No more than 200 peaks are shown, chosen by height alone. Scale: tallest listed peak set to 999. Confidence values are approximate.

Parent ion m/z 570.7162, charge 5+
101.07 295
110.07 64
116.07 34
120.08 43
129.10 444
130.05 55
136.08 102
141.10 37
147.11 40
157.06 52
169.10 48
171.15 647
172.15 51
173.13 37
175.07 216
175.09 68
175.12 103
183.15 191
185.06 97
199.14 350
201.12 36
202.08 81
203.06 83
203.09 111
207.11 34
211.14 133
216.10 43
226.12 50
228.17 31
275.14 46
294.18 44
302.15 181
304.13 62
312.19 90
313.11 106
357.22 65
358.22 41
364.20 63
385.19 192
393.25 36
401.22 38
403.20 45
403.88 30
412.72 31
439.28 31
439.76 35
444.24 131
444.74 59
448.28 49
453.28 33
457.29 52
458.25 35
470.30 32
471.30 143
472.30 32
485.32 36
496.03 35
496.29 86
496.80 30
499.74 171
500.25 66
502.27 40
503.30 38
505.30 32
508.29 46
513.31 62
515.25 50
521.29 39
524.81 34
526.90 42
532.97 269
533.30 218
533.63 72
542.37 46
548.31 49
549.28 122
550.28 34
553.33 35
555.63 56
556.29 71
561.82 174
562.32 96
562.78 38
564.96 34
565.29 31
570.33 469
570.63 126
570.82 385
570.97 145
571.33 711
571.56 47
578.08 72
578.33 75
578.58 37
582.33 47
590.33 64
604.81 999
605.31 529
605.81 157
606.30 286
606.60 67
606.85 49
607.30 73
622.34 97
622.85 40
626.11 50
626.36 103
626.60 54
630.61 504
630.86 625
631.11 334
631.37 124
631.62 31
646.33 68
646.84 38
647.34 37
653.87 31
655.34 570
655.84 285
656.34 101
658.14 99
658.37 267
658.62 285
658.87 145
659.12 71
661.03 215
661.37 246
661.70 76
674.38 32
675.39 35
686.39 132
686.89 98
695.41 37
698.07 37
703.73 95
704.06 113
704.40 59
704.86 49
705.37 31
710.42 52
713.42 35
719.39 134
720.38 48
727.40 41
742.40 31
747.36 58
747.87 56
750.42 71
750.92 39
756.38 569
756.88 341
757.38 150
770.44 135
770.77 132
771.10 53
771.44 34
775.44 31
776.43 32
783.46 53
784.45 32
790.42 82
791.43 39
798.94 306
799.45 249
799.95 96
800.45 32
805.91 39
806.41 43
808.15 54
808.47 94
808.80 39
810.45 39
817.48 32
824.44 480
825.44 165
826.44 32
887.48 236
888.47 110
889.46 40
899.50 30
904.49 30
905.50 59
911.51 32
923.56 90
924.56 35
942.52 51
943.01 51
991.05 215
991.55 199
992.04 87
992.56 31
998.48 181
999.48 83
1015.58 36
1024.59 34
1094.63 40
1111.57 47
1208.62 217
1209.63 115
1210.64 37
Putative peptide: DSQPLTVKPSSLPQKLDKPALGPNYR - 99%
Modified residues: none | Monoisotopic mass: 2848.5447 Da | Bonds covered: 16 of 25 | Species: Akkermansia muciniphila | Observed mass: 2848.545 Da | Residues whose order the peaks leave open: D1-S2, Q3-L5, T6-V7, S10-L12, L16-D17, P23-Y25
Assigned peaks:
| m/z | ion |
|---|---|
| 101.07 | imm(Q) |
| 136.08 | imm(Y) |
| 175.07 | a2 |
| 175.12 | y1 |
| 185.06 | b2-H2O |
| 203.06 | b2 |
| 275.14 | y4++ |
| 294.18 | PLT-H2O internal |
| 312.19 | PLT internal |
| 313.11 | b3-H2O |
| 444.24 | y8++ |
| 444.74 | y8++ M+1 |
| 508.29 | y9++ |
| 532.97 | y14+++ |
| 533.30 | y14+++ M+1 |
| 533.63 | y14+++ M+2 |
| 549.28 | y4 |
| 550.28 | y4 M+1 |
| 606.30 | y5 |
| 607.30 | y5 M+1 |
| 622.34 | y11++ |
| 622.85 | y11++ M+1 |
| 661.03 | y18+++ |
| 661.37 | y18+++ M+1 |
| 686.39 | y12++ |
| 686.89 | y12++ M+1 |
| 703.73 | y19+++ |
| 704.06 | y19+++ M+1 |
| 704.40 | y19+++ M+2 |
| 710.42 | PQKLDK internal |
| 719.39 | y6 |
| 750.42 | y13++ |
| 750.92 | y13++ M+1 |
| 770.44 | y21+++ |
| 770.77 | y21+++ M+1 |
| 771.10 | y21+++ M+2 |
| 771.44 | y21+++ M+3 |
| 790.42 | y7 |
| 791.43 | y7 M+1 |
| 798.94 | y14++ |
| 799.45 | y14++ M+1 |
| 799.95 | y14++ M+2 |
| 800.45 | y14++ M+3 |
| 887.48 | y8 |
| 888.47 | y8 M+1 |
| 942.52 | y17++ |
| 943.01 | y17++ M+1 |
| 991.05 | y18++ |
| 991.55 | y18++ M+1 |
| 1015.58 | y9 |

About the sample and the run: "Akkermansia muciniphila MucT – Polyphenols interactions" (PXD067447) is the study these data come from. Sample from Akkermansia muciniphila ATCC BAA-835. Sample details: strain: MucT (ATCC BAA-835); material: cells; medium: basal medium; treatment: vehicle control; time: 21 h. Protein digestion was performed with trypsin. Instrument = Orbitrap Exploris 480; fragmentation = HCD.